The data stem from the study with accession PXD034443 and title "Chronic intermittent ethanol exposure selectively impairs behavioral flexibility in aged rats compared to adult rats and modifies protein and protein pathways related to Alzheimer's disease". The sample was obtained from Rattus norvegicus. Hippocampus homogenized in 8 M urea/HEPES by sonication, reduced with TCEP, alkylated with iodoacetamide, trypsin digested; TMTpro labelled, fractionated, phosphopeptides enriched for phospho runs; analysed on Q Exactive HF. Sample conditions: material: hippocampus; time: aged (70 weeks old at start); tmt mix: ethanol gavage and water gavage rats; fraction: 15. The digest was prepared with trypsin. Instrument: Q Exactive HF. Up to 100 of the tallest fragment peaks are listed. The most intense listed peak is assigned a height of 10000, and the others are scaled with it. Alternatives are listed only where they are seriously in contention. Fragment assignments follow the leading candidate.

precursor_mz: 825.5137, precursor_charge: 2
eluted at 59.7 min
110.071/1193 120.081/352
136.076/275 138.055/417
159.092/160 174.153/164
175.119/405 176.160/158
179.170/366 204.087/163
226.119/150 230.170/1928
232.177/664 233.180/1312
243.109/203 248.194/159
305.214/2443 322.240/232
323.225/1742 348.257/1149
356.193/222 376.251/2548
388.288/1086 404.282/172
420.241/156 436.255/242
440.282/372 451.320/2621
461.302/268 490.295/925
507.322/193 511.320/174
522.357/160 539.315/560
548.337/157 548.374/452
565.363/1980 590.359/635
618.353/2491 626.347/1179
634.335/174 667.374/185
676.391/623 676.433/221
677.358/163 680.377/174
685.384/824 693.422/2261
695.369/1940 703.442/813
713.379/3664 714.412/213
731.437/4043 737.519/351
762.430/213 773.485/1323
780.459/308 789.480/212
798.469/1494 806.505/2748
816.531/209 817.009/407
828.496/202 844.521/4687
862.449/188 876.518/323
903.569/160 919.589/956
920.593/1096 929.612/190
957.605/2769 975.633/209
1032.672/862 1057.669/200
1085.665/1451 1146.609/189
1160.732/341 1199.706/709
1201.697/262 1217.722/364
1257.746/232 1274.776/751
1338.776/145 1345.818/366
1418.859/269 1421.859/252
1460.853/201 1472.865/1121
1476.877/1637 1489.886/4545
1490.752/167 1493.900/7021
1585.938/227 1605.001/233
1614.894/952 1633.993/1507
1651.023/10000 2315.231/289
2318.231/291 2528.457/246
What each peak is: [(844.52, "b5"), (731.44, "b4"), (957.61, "b6"), (806.51, "y4"), (451.32, "y1"), (376.25, "b1"), (618.35, "b3"), (305.21, "whole tag"), (693.42, "y3"), (565.36, "y2"), (1085.67, "b7"), (348.26, "a1"), (920.59, "y5 M+1"), (919.59, "y5"), (490.30, "b2"), (1032.67, "y6"), (703.44, "a4"), (1274.78, "y8"), (1199.71, "b8"), (590.36, "a3"), (676.39, "y3-NH3"), (1160.73, "y7"), (1257.75, "y8-NH3"), (356.19, "internal NQL"), (714.41, "b4-NH3"), (789.48, "y4-NH3"), (816.53, "a5"), (1057.67, "a7"), (929.61, "a6"), (548.34, "y2-NH3")]
Sequence: [+304.2071]-ANQLLLQNK[+304.2071] (99%)
Modifications: a TMTpro tag on the N-terminus and a TMTpro tag on K9
Error: +0.4 ppm
Explained intensity: 41%
Bond coverage: 8 of 8
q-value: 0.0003
From protein: BRCA1-associated protein (Brap, A6J1D1)
Position in protein: 498-506
Species: Rattus norvegicus
Measured neutral mass: 1649.013 Da
Order not fixed by the main ion series: none